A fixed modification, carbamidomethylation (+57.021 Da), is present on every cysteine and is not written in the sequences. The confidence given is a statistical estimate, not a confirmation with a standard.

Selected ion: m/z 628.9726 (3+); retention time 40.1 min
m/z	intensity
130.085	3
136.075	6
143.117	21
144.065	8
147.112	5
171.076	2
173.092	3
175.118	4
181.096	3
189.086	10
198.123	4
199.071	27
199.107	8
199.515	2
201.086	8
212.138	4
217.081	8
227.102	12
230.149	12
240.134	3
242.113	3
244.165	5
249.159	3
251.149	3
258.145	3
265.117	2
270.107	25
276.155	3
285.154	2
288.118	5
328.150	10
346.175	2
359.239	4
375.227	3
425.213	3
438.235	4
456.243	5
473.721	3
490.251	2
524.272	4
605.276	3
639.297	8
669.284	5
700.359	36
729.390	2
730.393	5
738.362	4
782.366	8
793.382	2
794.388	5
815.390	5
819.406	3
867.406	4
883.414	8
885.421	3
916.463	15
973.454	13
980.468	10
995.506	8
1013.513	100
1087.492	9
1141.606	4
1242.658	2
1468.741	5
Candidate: DTAEPETKPPTLDDVEK
Estimated confidence: 99%
Next best: none found
Modified residues: none
Elemental formula: C80H129N19O33
Theoretical neutral mass: 1883.9000 Da
Intensity explained: 61%
Cleavages seen: 13 of 16
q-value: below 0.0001
Measured neutral mass: 1883.896 Da
Explained peaks:
y9 1013.513
b2-18 199.071
b3-18 270.107
y8 916.463
EP internal 227.102
TK internal 230.149
PET internal 328.150
a2 189.086
AE internal 201.086
PPTLDD internal 639.297
PT internal 199.107
b2 217.081
y9-18 995.506
y13 1468.741
PETK internal 456.243
b3 288.118
y1 147.112
TK-18 internal 212.138
PPTLD internal 524.272
y10 1141.606
y2-18 258.145
TA internal 173.092
y5 605.276
y7 819.406
y2 276.155
y1-17 130.085
PT-18 internal 181.096
y3 375.227
y4 490.251
y11 1242.658

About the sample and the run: Source organism: Schistosoma mansoni. Experimental condition: material: esophageal fragment of adult worm; time: adult, 45 days after mouse infection. The protein sample was treated with trypsin for digestion. Tandem mass spectra were obtained on Q Exactive HF.